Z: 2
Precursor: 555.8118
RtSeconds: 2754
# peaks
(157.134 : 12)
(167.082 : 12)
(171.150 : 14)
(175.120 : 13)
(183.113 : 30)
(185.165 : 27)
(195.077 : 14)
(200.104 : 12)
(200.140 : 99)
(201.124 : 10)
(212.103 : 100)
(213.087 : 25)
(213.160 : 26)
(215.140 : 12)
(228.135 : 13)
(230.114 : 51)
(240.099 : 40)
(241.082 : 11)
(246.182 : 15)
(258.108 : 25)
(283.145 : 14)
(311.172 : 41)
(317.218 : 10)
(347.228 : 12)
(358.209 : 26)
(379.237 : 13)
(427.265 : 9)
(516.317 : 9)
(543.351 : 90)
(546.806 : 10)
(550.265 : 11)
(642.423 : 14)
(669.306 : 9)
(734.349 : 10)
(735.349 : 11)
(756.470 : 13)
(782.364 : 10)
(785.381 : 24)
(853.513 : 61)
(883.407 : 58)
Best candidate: QEPNVPVTVK (almost certain, 99%)
Calculated monoisotopic mass: 1109.6081 Da | Error: +0.9 ppm | Matched intensity: 39% | Bond coverage: 6 of 9 | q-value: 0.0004 | Source protein: Acireductone dioxygenase (THAPSDRAFT_37443, B8CCB2) | Measured neutral mass: 1109.609 Da
Fragment assignments: 246.18 y2 | 347.23 y3 | 543.35 y5 | 642.42 y6 | 756.47 y7 | 853.51 y8 | 427.27 y8++ | 258.11 b2 | 240.10 b2-H2O | 241.08 b2-NH3 | 550.27 b5-H2O | 230.11 a2 | 546.81 precursor-H2O++ | 311.17 int(PNV)

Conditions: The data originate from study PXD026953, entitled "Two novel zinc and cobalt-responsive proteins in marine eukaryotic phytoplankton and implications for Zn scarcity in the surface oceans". Log-phase biomass pooled from duplicate cultures; SDS/HEPES lysis, DTT/iodoacetamide, magnetic bead (SP3-like) cleanup, overnight trypsin digestion; reverse-phase LC-MS/MS on a Q Exactive, technical triplicate injections, spectral counting. Sample conditions: organism: Thalassiosira pseudonana; strain: CCMP1335; material: whole cells; treatment: cobalt added (no zinc); time: log phase; medium: EDTA-buffered trace metal seawater medium. The proteins underwent trypsin digestion. Recorded on Q Exactive.